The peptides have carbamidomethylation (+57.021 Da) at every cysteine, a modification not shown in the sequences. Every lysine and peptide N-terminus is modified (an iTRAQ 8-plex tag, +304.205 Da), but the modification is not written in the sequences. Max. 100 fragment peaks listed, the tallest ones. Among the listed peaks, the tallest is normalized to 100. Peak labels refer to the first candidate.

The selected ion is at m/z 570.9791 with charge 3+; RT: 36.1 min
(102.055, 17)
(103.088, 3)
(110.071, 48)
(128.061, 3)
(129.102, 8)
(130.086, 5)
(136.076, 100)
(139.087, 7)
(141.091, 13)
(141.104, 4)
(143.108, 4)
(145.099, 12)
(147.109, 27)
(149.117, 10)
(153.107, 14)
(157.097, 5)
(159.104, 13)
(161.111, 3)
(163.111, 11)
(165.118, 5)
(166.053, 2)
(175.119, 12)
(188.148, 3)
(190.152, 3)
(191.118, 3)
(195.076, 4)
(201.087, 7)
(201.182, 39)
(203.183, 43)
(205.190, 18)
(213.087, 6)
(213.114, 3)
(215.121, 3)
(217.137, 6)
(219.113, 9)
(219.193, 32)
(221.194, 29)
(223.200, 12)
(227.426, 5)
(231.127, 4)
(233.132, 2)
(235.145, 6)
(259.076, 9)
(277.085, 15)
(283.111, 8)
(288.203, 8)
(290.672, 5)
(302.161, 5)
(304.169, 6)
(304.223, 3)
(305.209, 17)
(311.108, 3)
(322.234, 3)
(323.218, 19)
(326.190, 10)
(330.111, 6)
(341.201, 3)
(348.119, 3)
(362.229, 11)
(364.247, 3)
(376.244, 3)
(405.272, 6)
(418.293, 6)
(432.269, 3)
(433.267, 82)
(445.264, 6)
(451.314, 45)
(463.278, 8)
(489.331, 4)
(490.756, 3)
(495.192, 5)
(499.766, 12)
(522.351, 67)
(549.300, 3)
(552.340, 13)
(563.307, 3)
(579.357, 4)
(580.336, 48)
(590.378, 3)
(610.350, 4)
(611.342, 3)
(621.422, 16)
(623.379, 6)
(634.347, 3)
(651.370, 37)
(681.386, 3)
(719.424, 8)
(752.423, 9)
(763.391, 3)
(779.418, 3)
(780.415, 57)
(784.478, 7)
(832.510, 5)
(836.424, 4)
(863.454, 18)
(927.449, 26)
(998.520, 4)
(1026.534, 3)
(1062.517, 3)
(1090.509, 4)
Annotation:
* 102.055 = imm. E
* 136.076 = imm. Y
* 191.118 = internal FA-CO
* 201.087 = internal AE
* 219.113 = internal FA
* 277.085 = internal EM(ox)
* 305.209 = tag ion
* 330.111 = internal AEM(ox)-H2O
* 348.119 = internal AEM(ox)
* 405.272 = a1
* 433.267 = b1
* 451.314 = y1
* 522.351 = y2
* 552.340 = a2
* 563.307 = b2-NH3
* 580.336 = b2
* 621.422 = y3
* 623.379 = a3
* 634.347 = b3-NH3
* 651.370 = b3
* 752.423 = a4
* 763.391 = b4-NH3
* 780.415 = b4
* 784.478 = y4
* 863.454 = b5-CH4SO
* 927.449 = b5
* 1062.517 = a6
* 1090.509 = b6
Matches:
#1 QFAEM(ox)YVAK (prob. 0.99)
Modifications: oxidation on M5; Molecular formula: C64[13C]14H123N17[15N]2O21S; Error: -6.8 ppm; Bonds covered: 8 of 8; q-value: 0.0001; Order not fixed by the main ion series: none

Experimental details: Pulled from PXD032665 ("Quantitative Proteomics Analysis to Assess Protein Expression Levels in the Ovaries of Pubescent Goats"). Taxonomy: Capra hircus. Sample details: strain: Anhui white goat; material: ovary; itraq mix: prepubertal and pubertal ovaries. The sample was digested using trypsin. MS used: Q Exactive HF.